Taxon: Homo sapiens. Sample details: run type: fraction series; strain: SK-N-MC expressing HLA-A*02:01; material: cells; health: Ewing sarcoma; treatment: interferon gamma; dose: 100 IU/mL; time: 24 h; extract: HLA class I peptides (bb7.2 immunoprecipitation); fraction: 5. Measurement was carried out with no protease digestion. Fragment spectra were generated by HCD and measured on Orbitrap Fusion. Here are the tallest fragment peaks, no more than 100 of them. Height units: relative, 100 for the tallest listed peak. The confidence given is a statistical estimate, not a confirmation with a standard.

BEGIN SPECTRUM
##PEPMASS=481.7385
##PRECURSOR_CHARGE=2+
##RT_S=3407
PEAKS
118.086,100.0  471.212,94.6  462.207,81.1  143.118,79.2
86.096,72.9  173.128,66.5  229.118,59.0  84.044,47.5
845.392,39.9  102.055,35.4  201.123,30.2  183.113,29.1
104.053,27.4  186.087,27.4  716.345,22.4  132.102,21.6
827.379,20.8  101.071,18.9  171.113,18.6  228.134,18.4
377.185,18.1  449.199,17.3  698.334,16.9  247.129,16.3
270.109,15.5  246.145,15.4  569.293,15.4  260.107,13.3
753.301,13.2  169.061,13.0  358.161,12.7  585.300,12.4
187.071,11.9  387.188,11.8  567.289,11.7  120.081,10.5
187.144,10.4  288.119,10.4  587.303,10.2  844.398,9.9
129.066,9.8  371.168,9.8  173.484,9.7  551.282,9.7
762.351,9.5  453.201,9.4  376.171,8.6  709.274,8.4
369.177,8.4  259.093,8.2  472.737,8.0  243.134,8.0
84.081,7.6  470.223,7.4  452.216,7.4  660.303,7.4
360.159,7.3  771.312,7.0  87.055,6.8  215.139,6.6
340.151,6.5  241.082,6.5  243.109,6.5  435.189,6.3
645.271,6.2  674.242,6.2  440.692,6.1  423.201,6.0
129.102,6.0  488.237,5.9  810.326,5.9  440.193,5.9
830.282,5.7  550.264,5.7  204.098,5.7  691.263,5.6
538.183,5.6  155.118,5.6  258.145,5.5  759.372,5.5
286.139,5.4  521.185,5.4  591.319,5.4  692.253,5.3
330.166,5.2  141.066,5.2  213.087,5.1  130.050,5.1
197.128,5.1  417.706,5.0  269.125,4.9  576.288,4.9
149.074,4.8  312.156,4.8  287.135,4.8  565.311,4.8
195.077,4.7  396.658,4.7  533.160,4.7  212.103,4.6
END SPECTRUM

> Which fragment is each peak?
y1 +V 118.09; y2 +E 247.13; y3 +E 376.17; y5 +TV 576.29; y7 +GE 762.35; b2 +SI 201.12; b3 +G 258.15; b4 +E 387.19; b5 +T 488.24; b6 +V 587.30; b7 +E 716.35; b8 +E 845.39; y2-H2O 229.12; y3-H2O 358.16; b2-H2O 183.11; b4-H2O 369.18; b5-H2O 470.22; b6-H2O 569.29; b7-H2O 698.33; b8-H2O 827.38; a2 173.13; prec-H2O²⁺ 472.74; internal GET-H2O 270.11; internal GET 288.12; internal ETV-H2O 312.16; internal ETV 330.17; immonium E-H2O 84.04; immonium L/I 86.10; immonium E 102.06

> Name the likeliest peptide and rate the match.
SIGETVEEV
Estimated confidence: 99%

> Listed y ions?
y1, y2, y3, y5 and y7.